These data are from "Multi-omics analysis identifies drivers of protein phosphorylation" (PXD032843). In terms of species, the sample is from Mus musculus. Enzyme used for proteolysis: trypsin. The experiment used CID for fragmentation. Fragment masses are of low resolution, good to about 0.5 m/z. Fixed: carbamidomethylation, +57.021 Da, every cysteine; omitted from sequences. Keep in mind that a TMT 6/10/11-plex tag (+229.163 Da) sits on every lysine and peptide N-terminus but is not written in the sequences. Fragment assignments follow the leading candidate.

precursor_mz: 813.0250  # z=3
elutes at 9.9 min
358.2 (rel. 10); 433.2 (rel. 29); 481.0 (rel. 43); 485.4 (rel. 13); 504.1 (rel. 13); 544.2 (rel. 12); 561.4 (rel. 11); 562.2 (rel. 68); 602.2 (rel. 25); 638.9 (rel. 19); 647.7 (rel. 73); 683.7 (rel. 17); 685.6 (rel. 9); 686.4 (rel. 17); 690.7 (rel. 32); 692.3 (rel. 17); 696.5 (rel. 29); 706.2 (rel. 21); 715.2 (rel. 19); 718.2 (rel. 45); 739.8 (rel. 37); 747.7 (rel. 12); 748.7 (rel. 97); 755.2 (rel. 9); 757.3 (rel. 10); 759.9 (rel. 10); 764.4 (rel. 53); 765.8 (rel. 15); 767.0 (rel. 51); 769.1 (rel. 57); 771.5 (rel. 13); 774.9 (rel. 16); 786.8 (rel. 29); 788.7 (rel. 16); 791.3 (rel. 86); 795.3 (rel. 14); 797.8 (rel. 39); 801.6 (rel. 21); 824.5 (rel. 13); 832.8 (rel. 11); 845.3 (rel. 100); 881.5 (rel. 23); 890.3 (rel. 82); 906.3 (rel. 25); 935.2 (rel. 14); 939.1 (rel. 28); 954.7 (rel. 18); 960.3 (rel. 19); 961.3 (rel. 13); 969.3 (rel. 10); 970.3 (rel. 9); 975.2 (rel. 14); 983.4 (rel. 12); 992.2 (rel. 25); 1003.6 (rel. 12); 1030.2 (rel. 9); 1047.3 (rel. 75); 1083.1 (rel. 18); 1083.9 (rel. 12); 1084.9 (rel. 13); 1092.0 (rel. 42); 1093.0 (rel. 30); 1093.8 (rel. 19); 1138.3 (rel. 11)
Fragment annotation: y4 at 757.3, y6++ +PD at 485.4, y9++ +ES[+79.9663]D at 690.7, y10++ +P at 739.8, y14++ at 983.4, b5 at 845.3, b6 +D at 960.3, b6++ at 481.0, y1-H2O or a1 at 358.2, b6 M+1 at 961.3
Peptide matches:
1. RSNEEDPES[+79.9663]DPDDHEK (90%)
Mods: phosphorylation on S9; Molecular formula: C90[13C]8H152N25[15N]2O43P; Precursor error: +2.0 ppm; Share of listed intensity explained: 16%; Backbone bonds with an ion: 6 of 15; Protein match: Intron Large complex component GCFC2 (Gcfc2, Q8BKT3); Neutral mass: 2436.053 Da